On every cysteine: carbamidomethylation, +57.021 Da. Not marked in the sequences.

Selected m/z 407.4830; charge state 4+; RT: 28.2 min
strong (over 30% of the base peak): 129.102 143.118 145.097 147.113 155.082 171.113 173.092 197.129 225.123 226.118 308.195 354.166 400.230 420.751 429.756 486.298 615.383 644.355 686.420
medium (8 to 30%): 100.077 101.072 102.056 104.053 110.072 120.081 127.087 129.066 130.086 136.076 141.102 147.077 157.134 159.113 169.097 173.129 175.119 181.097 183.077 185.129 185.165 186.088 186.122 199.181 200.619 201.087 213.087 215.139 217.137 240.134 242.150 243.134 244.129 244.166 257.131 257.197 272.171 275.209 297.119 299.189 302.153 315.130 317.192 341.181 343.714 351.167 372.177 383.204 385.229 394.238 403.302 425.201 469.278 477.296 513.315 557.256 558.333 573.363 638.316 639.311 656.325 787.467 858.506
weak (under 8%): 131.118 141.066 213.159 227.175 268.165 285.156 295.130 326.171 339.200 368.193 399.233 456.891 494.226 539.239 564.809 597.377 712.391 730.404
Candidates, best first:
  ELEANVLATAPDKKK	0.99
Calculated mass: 1625.8988 Da | Explained intensity: 46% | Taxon: Homo sapiens | Stretches of unproven order: E1-L2, A4-N5, P11-D12
What each peak is: 147.113 is y_1; 275.209 is y_2; 403.302 is y_3; 615.383 is y_5; 308.195 is y_5^2+; 686.420 is y_6; 343.714 is y_6^2+; 787.467 is y_7; 394.238 is y_7^2+; 858.506 is y_8; 429.756 is y_8^2+; 486.298 is y_9^2+; 243.134 is b_2; 372.177 is b_3; 557.256 is b_5; 656.325 is b_6; 129.102 is y_1-H2O; 130.086 is y_1-NH3; 257.197 is y_2-H2O; 597.377 is y_5-H2O; 299.189 is y_5-H2O^2+; 385.229 is y_7-H2O^2+; 420.751 is y_8-H2O^2+; 477.296 is y_9-H2O^2+; 225.123 is b_2-H2O; 354.166 is b_3-H2O; 425.201 is b_4-H2O; 638.316 is b_6-H2O; 102.056 is a_1; 215.139 is a_2; 226.118 is int. ATA-H2O; 244.129 is int. ATA; 285.156 is int. ANV; 297.119 is int. EAN-H2O; 315.130 is int. EAN; 341.181 is int. PDK; 469.278 is int. PDKK

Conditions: Sample species: Homo sapiens. Conditions of this sample: strain: HEK293T; medium: DMEM with 10% fetal calf serum and 2 mM glutamine; method: Q Exactive, HCD, label-free. The enzyme used for digestion was trypsin. These are HCD spectra.